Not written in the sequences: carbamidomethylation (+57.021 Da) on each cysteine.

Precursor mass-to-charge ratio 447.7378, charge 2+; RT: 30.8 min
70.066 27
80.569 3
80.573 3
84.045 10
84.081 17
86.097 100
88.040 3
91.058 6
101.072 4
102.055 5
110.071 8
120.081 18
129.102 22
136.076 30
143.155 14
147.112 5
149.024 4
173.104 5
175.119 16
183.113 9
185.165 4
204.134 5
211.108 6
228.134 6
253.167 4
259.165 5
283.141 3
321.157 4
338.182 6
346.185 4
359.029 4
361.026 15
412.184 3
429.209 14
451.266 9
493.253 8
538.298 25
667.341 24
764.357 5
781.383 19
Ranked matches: {"LNESLYR": 0.99}
Chemical formula: C39H63N11O13
Calculated mass: 893.4607 Da
Backbone bonds with an ion: 6 of 6
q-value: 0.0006
Residues the ladder does not order: none
Peak labels: 86.10 [imm(L/I)], 136.08 [imm(Y)], 538.30 [y4], 667.34 [y5], 781.38 [y6], 175.12 [y1], 84.05 [imm(E-H2O)], 451.27 [y3], 211.11 [b2-NH3], 228.13 [b2], 338.18 [y2], 102.06 [imm(E)], 764.36 [y6-NH3], 321.16 [y2-NH3]

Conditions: Species of origin: Schistosoma mansoni. The sample: material: esophageal fragment; time: adult, 45 days after mouse infection. Digestion of the proteins employed trypsin.